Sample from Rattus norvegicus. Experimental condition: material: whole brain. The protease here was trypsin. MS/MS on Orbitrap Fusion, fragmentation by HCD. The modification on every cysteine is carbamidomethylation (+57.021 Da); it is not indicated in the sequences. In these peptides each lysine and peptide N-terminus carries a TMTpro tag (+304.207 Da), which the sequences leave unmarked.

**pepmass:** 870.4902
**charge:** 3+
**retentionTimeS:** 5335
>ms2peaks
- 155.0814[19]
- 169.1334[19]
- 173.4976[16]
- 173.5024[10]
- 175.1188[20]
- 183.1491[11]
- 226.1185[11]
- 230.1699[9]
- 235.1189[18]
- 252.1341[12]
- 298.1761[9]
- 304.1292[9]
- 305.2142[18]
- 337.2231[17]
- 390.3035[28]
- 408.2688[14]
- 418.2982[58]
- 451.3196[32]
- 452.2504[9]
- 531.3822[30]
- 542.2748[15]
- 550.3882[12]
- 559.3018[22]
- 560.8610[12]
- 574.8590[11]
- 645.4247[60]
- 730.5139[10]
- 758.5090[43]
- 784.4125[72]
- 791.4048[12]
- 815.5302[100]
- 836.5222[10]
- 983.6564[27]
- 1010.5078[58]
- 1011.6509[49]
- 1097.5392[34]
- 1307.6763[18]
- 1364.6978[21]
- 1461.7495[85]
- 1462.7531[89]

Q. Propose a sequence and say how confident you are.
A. IINLGPVHPGPLSPEPQPMGVR
Est. probability: 99%

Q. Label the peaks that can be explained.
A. 155.0814 (internal GP), 175.1188 (y1), 226.1185 (internal PQ), 235.1189 (internal HP), 252.1341 (internal PGP), 298.1761 (internal PLS), 305.2142 (intact tag), 390.3035 (a1), 418.2982 (b1), 452.2504 (internal PGPLS), 531.3822 (b2), 542.2748 (y5-NH3), 559.3018 (y5), 574.8590 (b8++), 645.4247 (b3), 730.5139 (a4), 758.5090 (b4), 784.4125 (y7), 815.5302 (b5), 983.6564 (a7), 1010.5078 (y9), 1011.6509 (b7), 1097.5392 (y10), 1307.6763 (y12), 1364.6978 (y13), 1461.7495 (y14), 1462.7531 (y14 iso1)

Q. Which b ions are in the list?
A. b1, b2, b3, b4, b5, b7 and b8.

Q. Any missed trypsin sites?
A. Zero.

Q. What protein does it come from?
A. Type 1 phosphatidylinositol 4,5-bisphosphate 4-phosphatase (Pip4p1, Q5PPM8), residues 157 to 178.